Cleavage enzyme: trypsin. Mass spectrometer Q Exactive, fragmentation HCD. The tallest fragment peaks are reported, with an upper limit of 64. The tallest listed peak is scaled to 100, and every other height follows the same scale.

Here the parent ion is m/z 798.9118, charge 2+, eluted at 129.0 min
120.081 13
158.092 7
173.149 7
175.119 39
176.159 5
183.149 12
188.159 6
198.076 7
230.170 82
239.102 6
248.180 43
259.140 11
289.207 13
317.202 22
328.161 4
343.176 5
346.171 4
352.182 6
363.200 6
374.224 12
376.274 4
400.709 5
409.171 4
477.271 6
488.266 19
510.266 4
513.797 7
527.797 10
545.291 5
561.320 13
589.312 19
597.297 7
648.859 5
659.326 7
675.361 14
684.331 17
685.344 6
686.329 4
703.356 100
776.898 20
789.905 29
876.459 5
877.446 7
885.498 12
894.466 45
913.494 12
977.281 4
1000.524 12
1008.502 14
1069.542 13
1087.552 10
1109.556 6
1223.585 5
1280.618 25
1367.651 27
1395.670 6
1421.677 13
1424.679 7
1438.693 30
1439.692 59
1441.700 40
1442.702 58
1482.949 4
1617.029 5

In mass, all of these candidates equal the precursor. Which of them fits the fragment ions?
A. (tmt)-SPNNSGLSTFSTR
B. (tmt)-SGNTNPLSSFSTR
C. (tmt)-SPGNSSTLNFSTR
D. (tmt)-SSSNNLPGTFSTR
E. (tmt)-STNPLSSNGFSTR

Select B ((tmt)-SGNTNPLSSFSTR).

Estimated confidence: 0.99
Assignments:
imm F 120.081
y1-NH3 158.092
y1 175.119
intact tag 230.170
y2-NH3 259.140
a1 289.207
b1 317.202
y3-NH3 346.171
y3 363.200
b2 374.224
SSFS internal 409.171
b3 488.266
y4 510.266
a4 561.320
b4 589.312
y5 597.297
a5 675.361
y6 684.331
b5-H2O 685.344
b5-NH3 686.329
b5 703.356
p-H2O++ 789.905
y8-H2O 876.459
y8-NH3 877.446
a7 885.498
y8 894.466
b7 913.494
b8 1000.524
y9 1008.502
b9-H2O 1069.542
b9 1087.552
y10 1109.556
y11 1223.585
y12 1280.618